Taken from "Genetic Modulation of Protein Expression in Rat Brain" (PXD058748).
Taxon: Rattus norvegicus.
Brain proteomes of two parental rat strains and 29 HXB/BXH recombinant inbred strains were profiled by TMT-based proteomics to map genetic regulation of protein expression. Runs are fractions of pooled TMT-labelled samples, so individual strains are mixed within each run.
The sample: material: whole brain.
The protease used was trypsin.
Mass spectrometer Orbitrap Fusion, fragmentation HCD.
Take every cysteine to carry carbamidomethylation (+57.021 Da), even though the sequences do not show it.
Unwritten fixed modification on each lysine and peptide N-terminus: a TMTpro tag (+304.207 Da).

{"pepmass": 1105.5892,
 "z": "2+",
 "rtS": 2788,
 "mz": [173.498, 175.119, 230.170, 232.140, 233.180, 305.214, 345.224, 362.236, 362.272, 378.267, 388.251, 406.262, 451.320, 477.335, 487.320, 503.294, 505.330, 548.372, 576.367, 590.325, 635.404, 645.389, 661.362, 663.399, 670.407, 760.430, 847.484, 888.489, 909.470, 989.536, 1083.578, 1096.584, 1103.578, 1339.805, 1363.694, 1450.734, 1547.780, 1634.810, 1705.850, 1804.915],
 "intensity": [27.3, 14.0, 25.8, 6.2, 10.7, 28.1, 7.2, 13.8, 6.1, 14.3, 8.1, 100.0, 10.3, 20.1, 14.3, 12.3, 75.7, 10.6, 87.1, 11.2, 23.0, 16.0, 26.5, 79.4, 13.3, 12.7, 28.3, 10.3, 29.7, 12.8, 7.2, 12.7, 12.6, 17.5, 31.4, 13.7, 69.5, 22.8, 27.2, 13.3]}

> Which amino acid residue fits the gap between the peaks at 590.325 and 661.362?
A residue mass of 71.037, that of alanine (A), matches the observed gap of 71.037.

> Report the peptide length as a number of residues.
It has 19 residues.

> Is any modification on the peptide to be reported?
No reportable modification.

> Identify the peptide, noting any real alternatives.
TVASPSPYNTQVASGTLGR
Confidence in the match: near certain

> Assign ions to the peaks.
y1: 175.119
y2: 232.140
y3: 345.224
y5: 503.294
y6: 590.325
y7: 661.362
y8: 760.430
y9: 888.489
y10: 989.536
y11: 1103.578
y13: 1363.694
y15: 1547.780
y16: 1634.810
y17: 1705.850
y18: 1804.915
b1: 406.262
b2: 505.330
b3: 576.367
b4: 663.399
b6: 847.484
b2-H2O: 487.320
b4-H2O: 645.389
a1: 378.267
a2: 477.335
a3: 548.372
a4: 635.404
prec-H2O++: 1096.584
intact tag: 305.214

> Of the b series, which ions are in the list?
b1, b2, b3, b4 and b6.